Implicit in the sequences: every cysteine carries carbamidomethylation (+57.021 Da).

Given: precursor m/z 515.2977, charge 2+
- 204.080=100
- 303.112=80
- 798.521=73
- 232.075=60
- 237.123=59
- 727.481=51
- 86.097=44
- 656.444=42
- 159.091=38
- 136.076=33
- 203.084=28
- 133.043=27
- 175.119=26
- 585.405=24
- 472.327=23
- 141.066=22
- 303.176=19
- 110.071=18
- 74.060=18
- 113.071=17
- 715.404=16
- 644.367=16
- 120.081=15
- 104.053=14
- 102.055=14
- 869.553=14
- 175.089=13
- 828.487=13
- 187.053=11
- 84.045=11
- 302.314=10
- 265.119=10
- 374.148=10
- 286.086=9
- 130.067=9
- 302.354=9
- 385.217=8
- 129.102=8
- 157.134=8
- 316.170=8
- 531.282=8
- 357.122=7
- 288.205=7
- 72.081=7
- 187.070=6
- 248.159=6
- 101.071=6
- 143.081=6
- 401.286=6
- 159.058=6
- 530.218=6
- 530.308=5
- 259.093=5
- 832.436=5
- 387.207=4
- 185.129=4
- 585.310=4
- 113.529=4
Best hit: CAAAALALLR
Confidence in the match: firm, 98%
Modifications: only the fixed ones; Formula: C44H80N14O12S; Theoretical neutral mass: 1028.5801 Da; Error: +0.7 ppm; Matched intensity: 53%; Bonds covered: 9 of 9; Observed mass: 1028.581 Da
Matched peaks:
| m/z | ion |
|---|---|
| 175.119 | y1 +R |
| 288.205 | y2 +L |
| 401.286 | y3 +L |
| 472.327 | y4 +A |
| 585.405 | y5 +L |
| 656.444 | y6 +A |
| 727.481 | y7 +A |
| 798.521 | y8 +A |
| 869.553 | y9 +A |
| 232.075 | b2 +CA |
| 303.112 | b3 +A |
| 374.148 | b4 +A |
| 133.043 | a1 |
| 204.080 | a2 |
| 143.081 | int. AA |
| 157.134 | int. AL-CO |
| 185.129 | int. AL |
| 86.097 | L/I immonium |

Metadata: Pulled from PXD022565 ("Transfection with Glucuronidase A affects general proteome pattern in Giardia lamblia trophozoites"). The sample was obtained from Giardia duodenalis assemblage B. Sample conditions: strain: WBC6; material: trophozoites; genotype: wild type (untransfected); medium: modified TYI-S-33. The protein sample was treated with trypsin for digestion. Fragmentation by HCD; spectra measured on Q Exactive HF.